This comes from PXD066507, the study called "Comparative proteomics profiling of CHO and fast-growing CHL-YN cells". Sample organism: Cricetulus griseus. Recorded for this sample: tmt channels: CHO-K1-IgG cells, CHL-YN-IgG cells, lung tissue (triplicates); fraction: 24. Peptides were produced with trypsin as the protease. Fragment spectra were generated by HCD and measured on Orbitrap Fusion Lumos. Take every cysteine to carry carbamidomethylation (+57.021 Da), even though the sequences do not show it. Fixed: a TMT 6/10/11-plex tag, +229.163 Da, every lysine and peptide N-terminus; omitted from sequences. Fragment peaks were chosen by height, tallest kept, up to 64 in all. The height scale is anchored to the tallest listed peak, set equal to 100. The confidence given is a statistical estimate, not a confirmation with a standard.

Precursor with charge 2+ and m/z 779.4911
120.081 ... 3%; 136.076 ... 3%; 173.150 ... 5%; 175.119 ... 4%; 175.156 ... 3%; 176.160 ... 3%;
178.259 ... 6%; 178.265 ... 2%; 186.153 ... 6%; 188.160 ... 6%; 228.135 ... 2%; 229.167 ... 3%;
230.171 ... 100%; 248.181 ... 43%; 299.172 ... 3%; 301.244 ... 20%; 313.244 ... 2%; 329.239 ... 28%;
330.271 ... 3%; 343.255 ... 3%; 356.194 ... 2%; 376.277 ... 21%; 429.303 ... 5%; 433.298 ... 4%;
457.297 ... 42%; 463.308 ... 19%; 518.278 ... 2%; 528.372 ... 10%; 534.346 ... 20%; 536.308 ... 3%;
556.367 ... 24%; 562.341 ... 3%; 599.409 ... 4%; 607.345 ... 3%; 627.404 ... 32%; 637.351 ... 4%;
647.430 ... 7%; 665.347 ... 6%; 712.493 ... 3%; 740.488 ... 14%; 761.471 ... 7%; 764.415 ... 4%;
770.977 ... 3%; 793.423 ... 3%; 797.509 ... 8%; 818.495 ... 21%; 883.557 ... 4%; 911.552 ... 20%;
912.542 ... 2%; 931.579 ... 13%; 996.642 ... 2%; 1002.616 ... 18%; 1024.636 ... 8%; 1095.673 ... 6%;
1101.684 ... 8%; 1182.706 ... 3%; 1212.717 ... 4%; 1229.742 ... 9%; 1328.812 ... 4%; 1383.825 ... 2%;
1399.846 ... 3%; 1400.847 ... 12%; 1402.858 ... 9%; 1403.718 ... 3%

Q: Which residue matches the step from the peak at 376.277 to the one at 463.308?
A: The step is 87.031; serine (S) has residue mass 87.032 and matches it.

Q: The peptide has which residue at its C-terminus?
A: Lysine, symbol K.

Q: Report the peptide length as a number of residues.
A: Length: 11 residues.

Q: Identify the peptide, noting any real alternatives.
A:
  VQVALGNIASK (99%)

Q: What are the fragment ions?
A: 376.277 (y1), 463.308 (y2), 534.346 (y3), 647.430 (y4), 761.471 (y5), 818.495 (y6), 931.579 (y7), 1002.616 (y8), 1101.684 (y9), 1229.742 (y10), 329.239 (b1), 457.297 (b2), 556.367 (b3), 627.404 (b4), 740.488 (b5), 797.509 (b6), 911.552 (b7), 1024.636 (b8), 1095.673 (b9), 1182.706 (b10), 1212.717 (y10-NH3), 301.244 (a1), 429.303 (a2), 528.372 (a3), 599.409 (a4), 712.493 (a5), 883.557 (a7), 996.642 (a8), 770.977 (parent-NH3 2+), 228.135 (int. QV), 299.172 (int. QVA), 356.194 (int. ALGN), 230.171 (cleaved tag)

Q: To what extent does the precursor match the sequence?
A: m/z calculated: 779.4901. Resulting error: +1.3 ppm.

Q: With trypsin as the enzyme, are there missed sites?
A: It has none.

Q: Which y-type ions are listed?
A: y1, y2, y3, y4, y5, y6, y7, y8, y9 and y10.

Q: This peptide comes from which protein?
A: Dynactin 3 (Dctn3, A0A3L7I3D1), residues 40 to 50.